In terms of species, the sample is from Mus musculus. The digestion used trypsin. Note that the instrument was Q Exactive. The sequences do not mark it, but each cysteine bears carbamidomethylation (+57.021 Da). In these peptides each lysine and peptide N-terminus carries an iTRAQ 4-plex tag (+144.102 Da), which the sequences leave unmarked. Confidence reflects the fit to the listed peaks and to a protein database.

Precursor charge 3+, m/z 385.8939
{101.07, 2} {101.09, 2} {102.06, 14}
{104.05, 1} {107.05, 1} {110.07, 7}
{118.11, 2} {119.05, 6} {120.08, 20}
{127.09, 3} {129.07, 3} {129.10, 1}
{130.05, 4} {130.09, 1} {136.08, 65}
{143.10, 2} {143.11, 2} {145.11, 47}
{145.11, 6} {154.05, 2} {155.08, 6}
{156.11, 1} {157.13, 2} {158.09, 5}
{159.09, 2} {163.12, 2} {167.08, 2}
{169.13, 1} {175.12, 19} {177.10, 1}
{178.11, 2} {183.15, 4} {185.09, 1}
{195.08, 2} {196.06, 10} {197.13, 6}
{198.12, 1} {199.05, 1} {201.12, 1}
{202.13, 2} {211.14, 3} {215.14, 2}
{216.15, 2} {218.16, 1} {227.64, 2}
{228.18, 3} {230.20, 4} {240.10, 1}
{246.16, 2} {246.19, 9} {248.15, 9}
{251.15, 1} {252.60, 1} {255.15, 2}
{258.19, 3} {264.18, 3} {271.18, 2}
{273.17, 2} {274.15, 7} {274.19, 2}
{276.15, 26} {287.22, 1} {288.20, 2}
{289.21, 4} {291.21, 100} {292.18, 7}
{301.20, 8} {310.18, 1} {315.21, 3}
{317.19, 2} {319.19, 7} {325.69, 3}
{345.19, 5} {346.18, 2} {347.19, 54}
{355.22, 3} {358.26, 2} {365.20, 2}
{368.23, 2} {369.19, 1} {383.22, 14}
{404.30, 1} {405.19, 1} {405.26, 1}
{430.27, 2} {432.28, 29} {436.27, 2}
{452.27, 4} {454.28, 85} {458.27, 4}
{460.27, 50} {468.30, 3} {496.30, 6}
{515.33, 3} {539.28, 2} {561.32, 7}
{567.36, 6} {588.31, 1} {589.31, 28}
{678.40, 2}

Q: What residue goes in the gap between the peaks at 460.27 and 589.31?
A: The separation is 129.04, consistent with glutamate (E) at residue mass 129.04.

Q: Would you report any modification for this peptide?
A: No, none.

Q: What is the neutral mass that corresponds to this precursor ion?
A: It comes to 1154.660 Da, via (m/z − 1.00728) × 3.

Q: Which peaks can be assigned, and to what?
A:
ion	m/z
y(1) +K	291.21
y(2) +Y	454.28
y(2)^2+	227.64
y(3) +I	567.36
b(1) +M	276.15
b(2) +A	347.19
b(3) +L	460.27
b(4) +E	589.31
y(1)-NH3	274.19
y(2)-H2O	436.27
y(4)-H2O	678.40
a(1)	248.15
a(2)	319.19
a(3)	432.28
a(4)	561.32
immonium E	102.06
immonium M	104.05
immonium Y	136.08
cleaved tag	145.11

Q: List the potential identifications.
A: MALEIYK
Probability correct: 90%